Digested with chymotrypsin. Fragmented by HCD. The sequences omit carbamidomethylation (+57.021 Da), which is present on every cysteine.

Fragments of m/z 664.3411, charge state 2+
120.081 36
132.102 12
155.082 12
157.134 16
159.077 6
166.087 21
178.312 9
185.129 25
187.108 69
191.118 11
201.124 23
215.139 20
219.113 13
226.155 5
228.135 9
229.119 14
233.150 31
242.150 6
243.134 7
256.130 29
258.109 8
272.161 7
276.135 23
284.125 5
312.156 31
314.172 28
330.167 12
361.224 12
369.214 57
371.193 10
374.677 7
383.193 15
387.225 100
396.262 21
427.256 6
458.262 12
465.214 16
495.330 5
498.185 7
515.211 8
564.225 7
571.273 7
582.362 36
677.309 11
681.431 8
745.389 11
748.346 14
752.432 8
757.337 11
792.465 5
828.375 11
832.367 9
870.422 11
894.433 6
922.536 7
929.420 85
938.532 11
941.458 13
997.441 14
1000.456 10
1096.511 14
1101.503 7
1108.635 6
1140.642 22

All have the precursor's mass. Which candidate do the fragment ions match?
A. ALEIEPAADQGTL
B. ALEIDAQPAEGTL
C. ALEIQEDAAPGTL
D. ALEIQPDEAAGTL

C
Matched b and y fragment ions: 5 for A, 5 for B, 9 for C and 5 for D.

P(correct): 99%
Fragment ions:
y1 132.102
a2 157.134
b2 185.129
y2-H2O 215.139
y2 233.150
int. PGT 256.130
int. DAA 258.109
y3-H2O 272.161
b3 314.172
y4-H2O 369.214
int. EIQ 371.193
y4 387.225
b4 427.256
y5 458.262
b8 870.422
b9 941.458